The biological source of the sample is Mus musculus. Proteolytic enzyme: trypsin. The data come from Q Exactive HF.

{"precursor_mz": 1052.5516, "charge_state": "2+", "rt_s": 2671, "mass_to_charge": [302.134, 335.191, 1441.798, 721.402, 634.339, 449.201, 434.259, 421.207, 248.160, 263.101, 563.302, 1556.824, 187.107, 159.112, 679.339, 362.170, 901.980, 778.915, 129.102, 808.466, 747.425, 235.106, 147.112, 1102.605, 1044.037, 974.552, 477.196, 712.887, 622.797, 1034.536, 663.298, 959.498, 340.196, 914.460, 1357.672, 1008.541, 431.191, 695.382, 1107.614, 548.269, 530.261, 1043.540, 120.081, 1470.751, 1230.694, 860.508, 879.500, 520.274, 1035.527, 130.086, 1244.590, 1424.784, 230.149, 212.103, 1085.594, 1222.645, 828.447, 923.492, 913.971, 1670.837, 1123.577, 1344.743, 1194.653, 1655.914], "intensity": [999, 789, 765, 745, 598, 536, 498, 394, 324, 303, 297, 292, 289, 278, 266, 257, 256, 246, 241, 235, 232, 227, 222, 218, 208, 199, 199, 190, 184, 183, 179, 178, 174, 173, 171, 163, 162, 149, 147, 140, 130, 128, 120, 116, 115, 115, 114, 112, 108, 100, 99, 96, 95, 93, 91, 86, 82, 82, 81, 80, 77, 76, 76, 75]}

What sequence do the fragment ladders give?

The precursor has m/z 1052.5516 and charge 2+, which gives a neutral mass of 2103.089 Da.

y ladder as read from the C-terminus, with water plus a proton (19.018) as the base:
y1 147.112: +128.094 = K
y2 248.160: +101.048 = T
y3 335.191: +87.031 = S
y4 434.259: +99.068 = V
y5 563.302: +129.043 = E
y6 634.339: +71.037 = A
y7 747.425: +113.086 = L/I
y8 860.508: +113.083 = L/I
y9 974.552: +114.044 = N
y10 1102.605: +128.053 = Q
y11 1230.694: +128.089 = K
y12 1344.743: +114.049 = N
y13 1441.798: +97.055 = P
y14 1556.824: +115.026 = D
What is left from the last y ion to MH+: 547.27 = unidentified residues

b ladder (N-terminus first), start = proton (1.007):
b2 187.107: +186.100 = a gap (could be S + V, in either order)
b3 302.134: +115.027 = D
b4 449.201: +147.067 = F
b5 548.269: +99.068 = V
b6 663.298: +115.029 = D
b 1244.590: +581.292 = unidentified residues
b 1357.672: +113.082 = L/I
b 1470.751: +113.079 = L/I
b 1670.837: +200.086 = a gap (could be A + E, in either order)

These steps get as far as [gap 186.100]DFVDPNKQNLLAEVSTK, leaving the gaps open. L is written for L/I.

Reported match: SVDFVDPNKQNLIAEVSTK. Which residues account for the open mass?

- SV: calculated 186.100, observed 186.100
Calculated mass 2103.085 Da; observed 2103.089 Da.

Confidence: near certain, 99%
Annotated peaks: 120.081 is imm F, 129.102 is y1-H2O+, 130.086 is y1-NH3+, 147.112 is y1+, 159.112 is a2+, 187.107 is b2+, 212.103 is internal PN, 230.149 is y2-H2O+, 235.106 is internal DF-CO, 248.160 is y2+, 263.101 is internal DF, 302.134 is b3+, 335.191 is y3+, 340.196 is internal PNK, 362.170 is internal VDF, 421.207 is a4+, 431.191 is b4-H2O+, 434.259 is y4+, 449.201 is b4+, 477.196 is internal DFVD, 520.274 is a5+, 530.261 is b5-H2O+, 548.269 is b5+, 563.302 is y5+, 622.797 is b11++, 634.339 is y6+, 663.298 is b6+, 679.339 is b12++, 695.382 is internal PNKQNL, 712.887 is y13-NH3++, 721.402 is y13++, 747.425 is y7+, 778.915 is y14++, 828.447 is y15++, 860.508 is y8+, 901.980 is y16++, 959.498 is y17++, 974.552 is y9+, 1043.540 is prec-H2O++, 1044.037 is prec-NH3++, 1102.605 is y10+, 1230.694 is y11+, 1244.590 is b11+, 1344.743 is y12+, 1357.672 is b12+, 1441.798 is y13+, 1470.751 is b13+, 1556.824 is y14+, 1670.837 is b15+